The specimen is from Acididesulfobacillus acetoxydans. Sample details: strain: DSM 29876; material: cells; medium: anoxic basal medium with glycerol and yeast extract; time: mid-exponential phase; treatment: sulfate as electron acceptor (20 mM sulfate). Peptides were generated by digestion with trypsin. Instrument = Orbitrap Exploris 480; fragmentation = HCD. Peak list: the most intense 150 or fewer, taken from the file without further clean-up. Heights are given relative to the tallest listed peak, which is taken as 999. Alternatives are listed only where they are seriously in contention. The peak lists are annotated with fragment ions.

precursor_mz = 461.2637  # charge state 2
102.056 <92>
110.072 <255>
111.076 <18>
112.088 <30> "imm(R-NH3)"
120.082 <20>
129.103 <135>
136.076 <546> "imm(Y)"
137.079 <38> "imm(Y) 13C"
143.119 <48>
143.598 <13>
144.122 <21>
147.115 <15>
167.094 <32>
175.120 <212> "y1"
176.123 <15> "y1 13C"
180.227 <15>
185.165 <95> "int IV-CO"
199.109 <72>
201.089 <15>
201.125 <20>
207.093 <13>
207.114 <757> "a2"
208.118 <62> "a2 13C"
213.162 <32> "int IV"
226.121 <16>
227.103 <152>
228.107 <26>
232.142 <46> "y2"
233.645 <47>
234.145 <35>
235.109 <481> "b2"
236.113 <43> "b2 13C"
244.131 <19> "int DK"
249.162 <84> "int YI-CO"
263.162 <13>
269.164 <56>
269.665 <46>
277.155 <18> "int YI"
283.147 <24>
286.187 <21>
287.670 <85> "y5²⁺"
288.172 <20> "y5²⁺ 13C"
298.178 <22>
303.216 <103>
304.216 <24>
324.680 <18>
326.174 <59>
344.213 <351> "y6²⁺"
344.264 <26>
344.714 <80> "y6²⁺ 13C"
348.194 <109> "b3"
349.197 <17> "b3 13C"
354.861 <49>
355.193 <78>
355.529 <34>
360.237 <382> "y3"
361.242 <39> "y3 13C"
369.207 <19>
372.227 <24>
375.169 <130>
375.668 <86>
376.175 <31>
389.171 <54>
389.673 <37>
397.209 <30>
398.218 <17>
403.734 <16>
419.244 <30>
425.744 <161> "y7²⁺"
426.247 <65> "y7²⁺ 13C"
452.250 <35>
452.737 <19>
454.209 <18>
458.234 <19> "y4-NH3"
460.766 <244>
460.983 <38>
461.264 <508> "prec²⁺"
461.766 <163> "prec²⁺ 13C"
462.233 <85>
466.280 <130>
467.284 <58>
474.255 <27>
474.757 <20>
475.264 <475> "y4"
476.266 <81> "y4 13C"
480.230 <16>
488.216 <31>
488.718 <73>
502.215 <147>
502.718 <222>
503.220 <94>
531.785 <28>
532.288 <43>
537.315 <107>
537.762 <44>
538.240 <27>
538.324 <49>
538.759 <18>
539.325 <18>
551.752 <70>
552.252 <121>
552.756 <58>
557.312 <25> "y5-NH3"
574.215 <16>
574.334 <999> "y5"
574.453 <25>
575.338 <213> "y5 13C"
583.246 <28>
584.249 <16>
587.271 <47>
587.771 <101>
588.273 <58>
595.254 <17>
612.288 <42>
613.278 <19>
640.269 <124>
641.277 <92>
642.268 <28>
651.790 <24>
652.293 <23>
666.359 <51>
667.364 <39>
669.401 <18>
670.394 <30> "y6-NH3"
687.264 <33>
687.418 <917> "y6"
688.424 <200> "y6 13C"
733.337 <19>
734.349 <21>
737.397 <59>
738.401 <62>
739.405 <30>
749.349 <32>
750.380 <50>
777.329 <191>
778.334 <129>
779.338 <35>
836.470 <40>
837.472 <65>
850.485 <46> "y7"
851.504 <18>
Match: AYIVDKGR [0.99]
Formula: C41H68N12O12 | Monoisotopic mass: 920.5080 Da | Intensity explained: 58% | Backbone bonds with an ion: 7 of 7 | Species: Acididesulfobacillus acetoxydans